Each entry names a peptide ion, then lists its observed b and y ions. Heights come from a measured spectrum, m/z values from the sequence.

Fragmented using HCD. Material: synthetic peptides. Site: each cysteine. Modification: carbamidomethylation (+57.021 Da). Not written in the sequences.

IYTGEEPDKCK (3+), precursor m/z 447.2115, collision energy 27
	(147.1128) 60 <y1>
	(277.1547) 100 <b2>
	(307.1435) 70 <y2>
	(324.1627) 60 <y5^2>
	(388.6840) 20 <y6^2>
	(435.2384) 80 <y3>
	(481.7160) 200 <y8^2>
	(532.2399) 999 <y9^2>
	(550.2654) 30 <y4>
	(613.7715) 470 <y10^2>
	(647.3181) 340 <y5>
	(776.3607) 60 <y6>
	(905.4033) 20 <y7>
	(962.4247) 130 <y8>
	(1063.4724) 20 <y9>

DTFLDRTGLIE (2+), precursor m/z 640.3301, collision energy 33
	(148.0604) 360 <y1>
	(217.0819) 150 <b2>
	(261.1445) 300 <y2>
	(364.1503) 60 <b3>
	(402.2165) 10 <y7^2>
	(510.2614) 20 <b9^2>
	(688.3988) 140 <y6>
	(748.3624) 80 <b6>
	(803.4258) 639 <y7>
	(849.4101) 30 <b7>
	(906.4316) 300 <b8>
	(916.5098) 579 <y8>
	(1019.5156) 999 <b9>
	(1063.5782) 300 <y9>
	(1132.5997) 150 <b10>

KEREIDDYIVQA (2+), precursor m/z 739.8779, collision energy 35
	(218.1135) 420 <y2>
	(317.1819) 130 <y3>
	(386.2034) 60 <b6^2>
	(414.2459) 70 <b3>
	(443.7169) 370 <b7^2>
	(525.2485) 450 <b8^2>
	(543.2885) 80 <b4>
	(581.7906) 180 <b9^2>
	(656.3726) 90 <b5>
	(771.3995) 350 <b6>
	(886.4265) 999 <b7>
	(1049.4899) 689 <b8>
	(1162.5739) 400 <b9>
	(1261.6423) 150 <b10>

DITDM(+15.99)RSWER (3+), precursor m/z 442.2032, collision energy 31
	(175.1190) 283 <y1>
	(229.1183) 132 <b2>
	(304.1616) 19 <y2>
	(367.1906) 38 <y5^2>
	(440.7083) 603 <y6^2>
	(490.2408) 38 <y3>
	(498.2218) 151 <y7^2>
	(548.7457) 999 <y8^2>
	(577.2729) 113 <y4>

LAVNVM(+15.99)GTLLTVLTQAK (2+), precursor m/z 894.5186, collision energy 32
	(185.1284) 659 <b2>
	(218.1499) 220 <y2>
	(284.1969) 300 <b3>
	(346.2085) 190 <y3>
	(398.2398) 430 <b4>
	(447.2562) 589 <y4>
	(497.3082) 240 <b5>
	(560.3402) 509 <y5>
	(644.3436) 130 <b6>
	(659.4086) 290 <y6>
	(760.4564) 519 <y7>
	(873.5404) 639 <y8>
	(986.6245) 300 <y9>
	(1087.6721) 160 <y10>
	(1129.6285) 150 <b11>
	(1144.6936) 999 <y11>
	(1291.7290) 949 <y12>
	(1390.7974) 320 <y13>
	(1504.8403) 220 <y14>

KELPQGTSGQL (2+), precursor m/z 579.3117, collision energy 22
	(132.1019) 135 <y1>
	(258.1448) 51 <b2>
	(260.1605) 85 <y2>
	(317.1819) 51 <y3>
	(371.2289) 999 <b3>
	(404.2140) 186 <y4>
	(449.7351) 34 <b9^2>
	(468.2816) 34 <b4>
	(505.2617) 119 <y5>
	(513.7643) 559 <b10^2>
	(562.2831) 254 <y6>
	(596.3402) 356 <b5>
	(653.3617) 68 <b6>
	(690.3417) 51 <y7>
	(754.4094) 372 <b7>
	(787.3945) 948 <y8>
	(841.4414) 169 <b8>
	(898.4629) 135 <b9>
	(900.4785) 85 <y9>
	(1026.5215) 288 <b10>

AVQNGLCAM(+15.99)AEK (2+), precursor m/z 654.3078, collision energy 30
	(147.1128) 190 <y1>
	(171.1128) 450 <b2>
	(276.1554) 80 <y2>
	(299.1714) 260 <b3>
	(347.1925) 220 <y3>
	(363.1515) 50 <y6^2>
	(413.2143) 110 <b4>
	(419.6935) 40 <y7^2>
	(448.2042) 20 <y8^2>
	(470.2358) 60 <b5>
	(494.2279) 220 <y4>
	(505.2257) 20 <y9^2>
	(565.2650) 440 <y5>
	(569.2550) 220 <y10^2>
	(618.7892) 20 <y11^2>
	(725.2957) 999 <y6>
	(838.3798) 260 <y7>
	(895.4012) 679 <y8>
	(1009.4442) 829 <y9>
	(1137.5027) 220 <y10>

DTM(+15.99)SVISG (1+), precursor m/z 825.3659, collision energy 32
	(217.0819) 33 <b2>
	(276.1554) 67 <y3>
	(364.1173) 866 <b3>
	(451.1493) 999 <b4>
	(550.2177) 300 <b5>
	(663.3018) 67 <b6>

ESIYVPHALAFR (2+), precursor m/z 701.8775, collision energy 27
	(175.1190) 20 <y1>
	(217.0819) 50 <b2>
	(322.1874) 10 <y2>
	(330.1660) 150 <b3>
	(357.7059) 30 <y6^2>
	(393.2245) 20 <y3>
	(406.2323) 160 <y7^2>
	(455.7665) 50 <y8^2>
	(493.2293) 140 <b4>
	(506.3085) 20 <y4>
	(537.2982) 40 <y9^2>
	(577.3456) 40 <y5>
	(592.2977) 40 <b5>
	(593.8402) 30 <y10^2>
	(637.3562) 20 <y11^2>
	(714.4045) 30 <y6>
	(811.4573) 999 <y7>
	(910.5258) 110 <y8>
	(1073.5891) 110 <y9>

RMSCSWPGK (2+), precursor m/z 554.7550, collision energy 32
	(147.1128) 260 <y1>
	(204.1343) 240 <y2>
	(288.1489) 10 <b2>
	(301.1870) 999 <y3>
	(375.1809) 10 <b3>
	(404.6651) 30 <b6^2>
	(487.2664) 30 <y4>
	(535.2115) 60 <b4>
	(622.2436) 390 <b5>
	(808.3229) 809 <b6>
	(962.3971) 110 <b8>

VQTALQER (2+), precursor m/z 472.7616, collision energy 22
	(175.1190) 30 <y1>
	(228.1343) 480 <b2>
	(304.1616) 20 <y2>
	(329.1819) 70 <b3>
	(359.1981) 10 <y6^2>
	(400.2191) 30 <b4>
	(423.2274) 100 <y7^2>
	(432.2201) 60 <y3>
	(545.3042) 100 <y4>
	(616.3413) 170 <y5>
	(717.3890) 999 <y6>
	(845.4476) 30 <y7>

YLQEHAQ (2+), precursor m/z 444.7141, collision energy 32
	(147.0764) 182 <y1>
	(218.1135) 262 <y2>
	(277.1547) 252 <b2>
	(355.1725) 898 <y3>
	(484.2150) 333 <y4>
	(612.2736) 999 <y5>
	(725.3577) 726 <y6>

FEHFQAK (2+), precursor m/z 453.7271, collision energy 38
	(147.1128) 779 <y1>
	(218.1499) 779 <y2>
	(277.1183) 100 <b2>
	(315.6715) 969 <y5^2>
	(346.2085) 450 <y3>
	(380.1928) 40 <y6^2>
	(414.1772) 969 <b3>
	(493.2769) 999 <y4>
	(561.2456) 130 <b4>
	(630.3358) 480 <y5>
	(689.3042) 110 <b5>
	(759.3784) 170 <y6>

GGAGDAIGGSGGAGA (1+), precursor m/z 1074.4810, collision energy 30
	(147.0764) 104 <y2>
	(186.0873) 114 <b3>
	(243.1088) 156 <b4>
	(275.1350) 208 <y4>
	(332.1565) 146 <y5>
	(358.1357) 302 <b5>
	(429.1729) 843 <b6>
	(476.2100) 239 <y7>
	(533.2314) 999 <y8>
	(542.2569) 489 <b7>
	(599.2784) 146 <b8>
	(646.3155) 437 <y9>
	(656.2998) 177 <b9>
	(743.3318) 198 <b10>
	(800.3533) 198 <b11>
	(857.3748) 229 <b12>
	(928.4119) 250 <b13>